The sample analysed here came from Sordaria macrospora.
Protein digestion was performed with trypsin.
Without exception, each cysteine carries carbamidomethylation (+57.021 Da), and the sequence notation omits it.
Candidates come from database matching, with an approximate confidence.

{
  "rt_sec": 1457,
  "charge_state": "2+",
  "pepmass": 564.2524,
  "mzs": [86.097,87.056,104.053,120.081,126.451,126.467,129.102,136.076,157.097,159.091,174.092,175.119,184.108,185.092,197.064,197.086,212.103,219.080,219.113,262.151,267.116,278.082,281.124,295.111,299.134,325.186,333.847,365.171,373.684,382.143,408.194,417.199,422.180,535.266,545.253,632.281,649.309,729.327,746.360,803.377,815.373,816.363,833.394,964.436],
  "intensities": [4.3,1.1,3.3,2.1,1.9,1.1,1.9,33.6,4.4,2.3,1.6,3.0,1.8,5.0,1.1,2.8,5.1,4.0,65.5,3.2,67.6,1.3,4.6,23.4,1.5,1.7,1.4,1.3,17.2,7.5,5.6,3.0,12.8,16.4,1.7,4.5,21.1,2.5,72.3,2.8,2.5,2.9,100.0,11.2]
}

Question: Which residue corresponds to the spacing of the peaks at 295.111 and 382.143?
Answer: Here the gap is 87.032, a match for serine (S) with its residue mass of 87.032.

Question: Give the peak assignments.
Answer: 175.119 is y1 +R, 262.151 is y2 +S, 422.180 is y3 +C, 535.266 is y4 +L, 649.309 is y5 +N, 746.360 is y6 +P, 373.684 is y6(2+), 833.394 is y7 +S, 417.199 is y7(2+), 964.436 is y8 +M, 295.111 is b2 +YM, 382.143 is b3 +S, 632.281 is y5-17, 729.327 is y6-17, 365.171 is y6-17(2+), 816.363 is y7-17, 408.194 is y7-18(2+), 267.116 is a2, 157.097 is internal SP-28, 184.108 is internal PN-28, 185.092 is internal SP, 212.103 is internal PN, 219.080 is internal MS, 281.124 is internal SPN-18, 299.134 is internal SPN, 325.186 is internal PNL, 86.097 is imm(L/I), 87.056 is imm(N), 104.053 is imm(M), 136.076 is imm(Y)

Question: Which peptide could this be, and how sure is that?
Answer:
1. YMSPNLCSR	high

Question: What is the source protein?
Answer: Glycosyl transferase family 1 domain-containing protein (SMACR_05699, A0A8S8ZNX9), residues 297 to 305.

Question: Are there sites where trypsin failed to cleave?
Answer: No.